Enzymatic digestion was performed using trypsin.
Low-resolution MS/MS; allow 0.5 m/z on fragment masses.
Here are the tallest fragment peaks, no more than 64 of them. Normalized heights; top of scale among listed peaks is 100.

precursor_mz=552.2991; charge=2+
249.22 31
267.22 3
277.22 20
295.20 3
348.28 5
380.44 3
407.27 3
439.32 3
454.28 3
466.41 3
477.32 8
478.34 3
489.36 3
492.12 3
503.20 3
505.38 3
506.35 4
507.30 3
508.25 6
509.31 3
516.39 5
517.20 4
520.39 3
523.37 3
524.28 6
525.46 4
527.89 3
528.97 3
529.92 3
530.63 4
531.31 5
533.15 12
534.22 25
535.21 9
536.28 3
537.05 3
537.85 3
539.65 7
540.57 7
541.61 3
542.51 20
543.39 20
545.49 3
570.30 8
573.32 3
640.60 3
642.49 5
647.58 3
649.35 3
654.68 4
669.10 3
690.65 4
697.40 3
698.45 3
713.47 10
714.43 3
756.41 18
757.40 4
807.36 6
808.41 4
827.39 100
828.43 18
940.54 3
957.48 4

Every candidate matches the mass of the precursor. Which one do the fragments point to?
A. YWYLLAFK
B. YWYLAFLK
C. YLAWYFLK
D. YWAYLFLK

Option C, YLAWYFLK. The counts of b and y ions that match are 3 for A, 5 for B, 10 for C and 5 for D.

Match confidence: near certain, 99%
Fragment ions:
- a2, 249.22
- b2, 277.22
- b3, 348.28
- y3, 407.27
- b4, 534.22
- b4 M+1, 535.21
- parent-H2O^2+, 543.39
- y4, 570.30
- b5, 697.40
- y5, 756.41
- y5 M+1, 757.40
- y6, 827.39
- y6 M+1, 828.43
- y7, 940.54
- b7, 957.48